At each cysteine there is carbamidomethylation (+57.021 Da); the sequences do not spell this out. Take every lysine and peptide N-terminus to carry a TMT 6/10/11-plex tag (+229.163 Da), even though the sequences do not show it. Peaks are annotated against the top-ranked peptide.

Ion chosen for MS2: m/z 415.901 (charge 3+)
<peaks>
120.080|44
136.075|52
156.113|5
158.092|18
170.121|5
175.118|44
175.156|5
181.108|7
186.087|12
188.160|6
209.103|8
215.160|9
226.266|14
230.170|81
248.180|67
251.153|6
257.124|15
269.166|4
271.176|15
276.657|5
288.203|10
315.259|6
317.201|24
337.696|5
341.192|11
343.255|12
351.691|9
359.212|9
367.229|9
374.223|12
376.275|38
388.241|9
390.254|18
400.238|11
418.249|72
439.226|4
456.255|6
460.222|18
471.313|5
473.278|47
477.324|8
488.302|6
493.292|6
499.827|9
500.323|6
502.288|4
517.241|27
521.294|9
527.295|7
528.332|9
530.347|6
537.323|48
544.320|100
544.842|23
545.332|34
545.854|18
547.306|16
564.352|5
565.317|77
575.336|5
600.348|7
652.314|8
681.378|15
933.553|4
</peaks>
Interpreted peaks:
* 175.118 = y1 +R
* 288.203 = y2 +L
* 473.278 = y4 +GQ
* 544.320 = y5 +A
* 681.378 = y6 +H
* 341.192 = y6 2+
* 317.201 = b1 +S
* 418.249 = b2 +T
* 565.317 = b3 +F
* 351.691 = b4 2+ +H
* 158.092 = y1-NH3
* 271.176 = y2-NH3
* 456.255 = y4-NH3
* 527.295 = y5-NH3
* 400.238 = b2-H2O
* 547.306 = b3-H2O
* 390.254 = a2
* 537.323 = a3
* 181.108 = internal-HA-CO
* 186.087 = internal-GQ
* 209.103 = internal-HA
* 257.124 = internal-AGQ
* 120.080 = imm F
* 230.170 = cleaved tag
Interpretation: STFHAGQLR, probability 99%
Chemical formula: C52[13C]4H89N16[15N]O15; Calculated monoisotopic mass: 1244.6829 Da; Backbone bonds with an ion: 7 of 8; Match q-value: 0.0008; From protein: Serine/threonine-protein kinase MARK2 (MARK2, Q7KZI7); Protein positions: 595-603; Neutral mass: 1244.681 Da

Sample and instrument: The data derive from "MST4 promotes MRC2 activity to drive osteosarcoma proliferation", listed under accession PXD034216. The sample material stems from Homo sapiens. Protease: trypsin. Recorded with HCD fragmentation (instrument: Orbitrap Fusion).